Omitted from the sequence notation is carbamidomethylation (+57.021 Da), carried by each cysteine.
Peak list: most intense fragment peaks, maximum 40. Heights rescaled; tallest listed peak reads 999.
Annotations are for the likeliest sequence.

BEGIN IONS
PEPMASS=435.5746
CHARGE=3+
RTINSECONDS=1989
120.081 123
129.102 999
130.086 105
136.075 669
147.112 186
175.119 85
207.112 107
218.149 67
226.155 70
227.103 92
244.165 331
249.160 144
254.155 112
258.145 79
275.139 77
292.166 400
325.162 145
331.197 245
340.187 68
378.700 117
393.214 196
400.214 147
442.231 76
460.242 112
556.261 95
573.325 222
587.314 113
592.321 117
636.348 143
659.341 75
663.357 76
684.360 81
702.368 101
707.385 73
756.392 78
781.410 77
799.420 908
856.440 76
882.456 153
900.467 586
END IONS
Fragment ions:
y1 +K 147.11
y2 +P 244.17
y3 +S 331.20
y4 +E 460.24
y5 +L 573.33
y6 +E 702.37
y7 +P 799.42
y7²⁺ 400.21
y8 +T 900.47
y1-H2O 129.10
y1-NH3 130.09
y2-H2O 226.16
y4-H2O 442.23
y6-H2O 684.36
y7-H2O 781.41
y8-H2O 882.46
y10-H2O²⁺ 587.31
a2 249.16
internal PE 227.10
internal YK 292.17
internal PEL 340.19
internal YKT 393.21
internal PELES 556.26
imm(Y) 136.08
Top candidate: IYKTPELESPK (very high, 99%)
Modified residues: none | Molecular formula: C60H97N13O19 | Calculated mass: 1303.7024 Da | Error: -0.3 ppm | Intensity explained: 80% | Bonds covered: 8 of 10 | Protein: SOUL heme-binding family protein (KIW84_010657, A0A9D5BA31) | Location: 212-222 | Organism: Pisum sativum | Observed mass: 1303.702 Da | Order not shown by the fragments: I1-K3

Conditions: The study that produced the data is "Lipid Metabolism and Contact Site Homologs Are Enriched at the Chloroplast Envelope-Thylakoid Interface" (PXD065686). Species of origin: Lathyrus oleraceus. Proteolytic enzyme: trypsin. Measurements were performed with Orbitrap Eclipse as the instrument.